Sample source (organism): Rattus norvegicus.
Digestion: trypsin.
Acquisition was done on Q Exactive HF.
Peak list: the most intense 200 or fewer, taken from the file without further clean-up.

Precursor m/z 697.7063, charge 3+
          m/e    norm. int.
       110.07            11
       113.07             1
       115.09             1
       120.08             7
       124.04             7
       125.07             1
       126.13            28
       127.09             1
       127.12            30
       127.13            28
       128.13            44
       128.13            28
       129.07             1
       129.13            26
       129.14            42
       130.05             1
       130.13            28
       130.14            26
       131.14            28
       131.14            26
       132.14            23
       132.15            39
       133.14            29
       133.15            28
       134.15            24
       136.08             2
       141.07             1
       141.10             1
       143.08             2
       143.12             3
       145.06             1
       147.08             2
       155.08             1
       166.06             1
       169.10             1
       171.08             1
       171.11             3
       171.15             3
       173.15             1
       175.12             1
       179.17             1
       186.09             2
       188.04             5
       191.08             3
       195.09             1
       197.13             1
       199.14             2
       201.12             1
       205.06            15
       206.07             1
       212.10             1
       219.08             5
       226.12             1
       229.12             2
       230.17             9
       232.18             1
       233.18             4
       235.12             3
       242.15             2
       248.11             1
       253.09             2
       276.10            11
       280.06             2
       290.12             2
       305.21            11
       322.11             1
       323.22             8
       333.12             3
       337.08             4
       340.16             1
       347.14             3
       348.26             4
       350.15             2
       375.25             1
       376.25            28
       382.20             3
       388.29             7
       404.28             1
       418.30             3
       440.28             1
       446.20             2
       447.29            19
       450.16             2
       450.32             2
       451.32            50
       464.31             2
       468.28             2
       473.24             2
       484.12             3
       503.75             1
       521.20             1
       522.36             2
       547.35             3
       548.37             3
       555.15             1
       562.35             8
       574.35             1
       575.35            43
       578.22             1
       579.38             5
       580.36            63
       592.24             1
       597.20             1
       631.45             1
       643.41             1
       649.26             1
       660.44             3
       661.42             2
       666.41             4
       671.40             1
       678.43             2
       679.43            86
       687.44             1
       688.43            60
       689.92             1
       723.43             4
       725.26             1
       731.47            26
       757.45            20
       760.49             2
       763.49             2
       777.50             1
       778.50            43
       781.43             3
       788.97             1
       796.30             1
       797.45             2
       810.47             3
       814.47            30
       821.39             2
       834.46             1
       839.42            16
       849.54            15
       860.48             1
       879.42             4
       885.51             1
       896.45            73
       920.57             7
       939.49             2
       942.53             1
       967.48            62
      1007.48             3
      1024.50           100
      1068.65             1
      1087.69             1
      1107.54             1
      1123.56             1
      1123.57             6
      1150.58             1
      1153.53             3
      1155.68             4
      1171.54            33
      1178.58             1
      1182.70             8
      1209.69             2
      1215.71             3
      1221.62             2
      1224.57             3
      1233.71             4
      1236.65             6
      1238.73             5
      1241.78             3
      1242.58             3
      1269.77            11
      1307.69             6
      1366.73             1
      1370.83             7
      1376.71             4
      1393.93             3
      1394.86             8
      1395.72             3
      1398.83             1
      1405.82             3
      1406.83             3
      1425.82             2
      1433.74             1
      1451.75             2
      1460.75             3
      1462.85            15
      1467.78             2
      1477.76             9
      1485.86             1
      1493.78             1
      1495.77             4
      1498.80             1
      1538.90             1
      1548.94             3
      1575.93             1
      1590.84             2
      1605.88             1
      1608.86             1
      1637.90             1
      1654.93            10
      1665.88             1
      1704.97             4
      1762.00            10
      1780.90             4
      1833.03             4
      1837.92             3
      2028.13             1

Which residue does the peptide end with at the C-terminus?
Lysine (K).

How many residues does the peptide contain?
Length: 15 residues.

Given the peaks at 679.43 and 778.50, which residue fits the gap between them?
The observed gap, 99.07, agrees with the residue mass of valine (V), 99.07.

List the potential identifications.
#1 [TMTpro]-AAQLC[Trioxidation]GAGM[Oxidation]AAVVEK[TMTpro] (0.90)

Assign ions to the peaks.
y(1) = 451.32, y(2) = 580.36, y(3) = 679.43, y(4) = 778.50, y(5) = 849.54, y(6) = 920.57, b(1) = 376.25, b(2) = 447.29, b(3) = 575.35, b(4) = 688.43, b(5) = 839.42, b(6) = 896.45, b(7) = 967.48, b(8) = 1024.50, b(9) = 1171.54, b(10) = 1242.58, y(2)-18 = 562.35, y(3)-18 = 661.42, y(4)-18 = 760.49, b(4)-17 = 671.40, b(6)-17 = 879.42, b(8)-17 = 1007.48, b(9)-64 = 1107.54, b(9)-18 = 1153.53, b(10)-64 = 1178.58, b(10)-18 = 1224.57, a(1) = 348.26, a(3) = 547.35, a(4) = 660.44, a(7) = 939.49, int. AA-28 = 115.09, int. GA = 129.07, int. AA = 143.08, int. AV-28 = 143.12, int. AV = 171.11, int. VV-28 = 171.15, int. GAG = 186.09, int. M[Oxidation]A-28 = 191.08, int. VV = 199.14, int. VE-28 = 201.12, int. GM[Oxidation] = 205.06, int. M[Oxidation]A = 219.08, int. VE = 229.12, int. QL = 242.15, int. AGM[Oxidation] = 276.10, int. C[Trioxidation]GA = 280.06, int. M[Oxidation]AA = 290.12, int. LC[Trioxidation]G = 322.11, int. GAGM[Oxidation] = 333.12, int. C[Trioxidation]GAG = 337.08, int. AGM[Oxidation]A = 347.14, int. QLC[Trioxidation]G = 450.16, intact tag = 305.21, reporter = 126.13, reporter = 127.12, reporter = 127.13, reporter = 128.13, reporter = 128.13, reporter = 129.13, reporter = 129.14, reporter = 130.13, reporter = 130.14, reporter = 131.14, reporter = 131.14, reporter = 132.14, reporter = 132.15, reporter = 133.14, reporter = 133.15, reporter = 134.15, int. GM[Oxidation] M+1 = 206.07

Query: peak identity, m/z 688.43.
The peak at m/z 688.43 is the ion b(4), which here means the first 4 residues (AAQL), charge 1+.

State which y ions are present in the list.
y1, y2, y3, y4, y5 and y6.

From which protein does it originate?
Hexokinase-1 (Hk1, P05708), residues 830 to 844.